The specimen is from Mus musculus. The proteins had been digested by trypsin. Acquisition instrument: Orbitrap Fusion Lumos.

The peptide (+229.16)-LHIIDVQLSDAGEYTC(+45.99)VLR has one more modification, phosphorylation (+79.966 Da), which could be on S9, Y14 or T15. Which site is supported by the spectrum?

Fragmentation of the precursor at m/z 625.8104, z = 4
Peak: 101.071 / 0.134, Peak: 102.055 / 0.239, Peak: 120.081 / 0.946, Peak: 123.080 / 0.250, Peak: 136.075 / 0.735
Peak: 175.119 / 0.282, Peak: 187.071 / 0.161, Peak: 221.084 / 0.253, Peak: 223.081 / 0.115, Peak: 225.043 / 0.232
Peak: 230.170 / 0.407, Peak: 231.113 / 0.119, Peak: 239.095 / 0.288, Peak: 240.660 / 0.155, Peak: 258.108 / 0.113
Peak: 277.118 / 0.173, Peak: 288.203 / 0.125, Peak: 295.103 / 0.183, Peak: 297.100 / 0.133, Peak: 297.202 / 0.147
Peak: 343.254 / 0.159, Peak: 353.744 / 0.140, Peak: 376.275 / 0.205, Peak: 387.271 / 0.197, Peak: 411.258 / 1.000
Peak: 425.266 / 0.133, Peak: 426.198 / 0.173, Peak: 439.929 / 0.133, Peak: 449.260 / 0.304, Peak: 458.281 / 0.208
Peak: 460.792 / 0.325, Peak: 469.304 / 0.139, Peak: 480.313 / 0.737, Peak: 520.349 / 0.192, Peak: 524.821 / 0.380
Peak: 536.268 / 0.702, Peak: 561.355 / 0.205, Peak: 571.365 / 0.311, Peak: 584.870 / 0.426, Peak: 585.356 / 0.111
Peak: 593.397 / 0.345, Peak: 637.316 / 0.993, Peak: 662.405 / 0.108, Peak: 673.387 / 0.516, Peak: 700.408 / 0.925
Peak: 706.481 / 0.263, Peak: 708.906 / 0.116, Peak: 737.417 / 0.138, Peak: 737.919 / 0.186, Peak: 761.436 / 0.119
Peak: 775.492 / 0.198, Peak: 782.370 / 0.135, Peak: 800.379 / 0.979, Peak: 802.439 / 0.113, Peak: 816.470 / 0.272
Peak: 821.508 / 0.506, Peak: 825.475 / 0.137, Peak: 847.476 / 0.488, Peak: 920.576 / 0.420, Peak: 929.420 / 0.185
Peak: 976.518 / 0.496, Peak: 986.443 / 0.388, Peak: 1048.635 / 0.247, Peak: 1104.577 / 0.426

The evidence from y_6 at 800.379, y_7 at 929.420 and y_8 at 986.443 fits S9 and not Y14. Evidence: y_5 at 637.316, y_6 at 800.379 and y_8 at 986.443. Fits S9. Does not fit T15. The modification is on S9: (+229.16)-LHIIDVQLS(+79.97)DAGEYTC(+45.99)VLR.

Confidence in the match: secure, 99%
Annotation: 411.258: b_5(2+), 637.316: y_5, 800.379: y_6, 480.313: b_2, 136.075: imm Y, 536.268: y_4, 673.387: b_10-98(2+), 821.508: b_5, 920.576: b_6, 230.170: tag ion, 986.443: y_8, 524.821: b_7(2+), 593.397: b_3, 460.792: b_6(2+), 175.119: y_1, 706.481: b_4, 1048.635: b_7, 102.055: imm E, 387.271: y_3, 737.919: b_12-98(2+) 13C, 929.420: y_7, 187.071: internal-DA, 343.254: b_1, 240.660: b_2(2+), 297.202: b_3(2+), 353.744: b_4(2+), 737.417: b_12-98(2+), 782.370: y_6-18, 101.071: imm Q, 288.203: y_2, 708.906: b_11-98(2+), 258.108: internal-AGE